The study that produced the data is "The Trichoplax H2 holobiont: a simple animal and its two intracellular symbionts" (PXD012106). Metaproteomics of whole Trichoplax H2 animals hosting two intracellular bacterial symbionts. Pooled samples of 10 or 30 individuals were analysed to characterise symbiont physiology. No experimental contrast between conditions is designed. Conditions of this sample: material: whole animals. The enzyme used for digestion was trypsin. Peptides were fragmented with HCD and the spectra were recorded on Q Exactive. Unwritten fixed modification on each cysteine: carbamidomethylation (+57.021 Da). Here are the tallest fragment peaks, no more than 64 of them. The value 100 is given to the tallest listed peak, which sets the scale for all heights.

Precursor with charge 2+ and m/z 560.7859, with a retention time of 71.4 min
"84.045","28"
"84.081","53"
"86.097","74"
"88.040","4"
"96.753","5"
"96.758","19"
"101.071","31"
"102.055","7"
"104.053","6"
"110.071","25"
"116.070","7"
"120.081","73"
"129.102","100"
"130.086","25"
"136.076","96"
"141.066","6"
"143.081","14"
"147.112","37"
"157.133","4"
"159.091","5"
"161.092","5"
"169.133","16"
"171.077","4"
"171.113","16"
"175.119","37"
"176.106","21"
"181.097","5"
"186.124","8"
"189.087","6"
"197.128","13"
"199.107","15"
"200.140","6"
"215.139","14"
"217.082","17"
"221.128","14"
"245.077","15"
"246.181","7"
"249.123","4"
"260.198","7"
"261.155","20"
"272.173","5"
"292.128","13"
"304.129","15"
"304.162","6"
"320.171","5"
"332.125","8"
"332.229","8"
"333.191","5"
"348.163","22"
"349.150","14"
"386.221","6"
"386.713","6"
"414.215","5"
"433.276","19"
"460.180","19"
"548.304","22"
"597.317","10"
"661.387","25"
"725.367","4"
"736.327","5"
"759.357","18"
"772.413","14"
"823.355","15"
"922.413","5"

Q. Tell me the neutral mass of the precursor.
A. (m/z − 1.00728) × 2 = 1119.557 Da.

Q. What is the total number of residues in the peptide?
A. Residue count: 10.

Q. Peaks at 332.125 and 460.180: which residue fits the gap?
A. The separation is 128.055, consistent with glutamine (Q) at residue mass 128.059.

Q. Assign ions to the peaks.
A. 129.102: y1-H2O, 136.076: imm. Y, 86.097: imm. L/I, 84.081: imm. K-NH3, 147.112: y1, 101.071: imm. Q, 84.045: a1, 661.387: y6, 130.086: y1-NH3, 548.304: y5, 460.180: b4, 433.276: y4, 304.129: a3, 772.413: y7-NH3, 349.150: int GYQ, 332.229: y3, 332.125: b3, 386.221: y7-H2O^2+, 141.066: a2, 386.713: y7-NH3^2+, 88.040: imm. D

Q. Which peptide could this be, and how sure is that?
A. [Gln->pyro-Glu]-QGYQLDTGKK 99%

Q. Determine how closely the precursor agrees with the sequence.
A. From the calculated m/z, 560.7853, an error of +1.1 ppm follows.

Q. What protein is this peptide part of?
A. EGF-like domain-containing protein (TRIADDRAFT_33760, B3SD52, Trichoplax adhaerens), residues 271 to 280.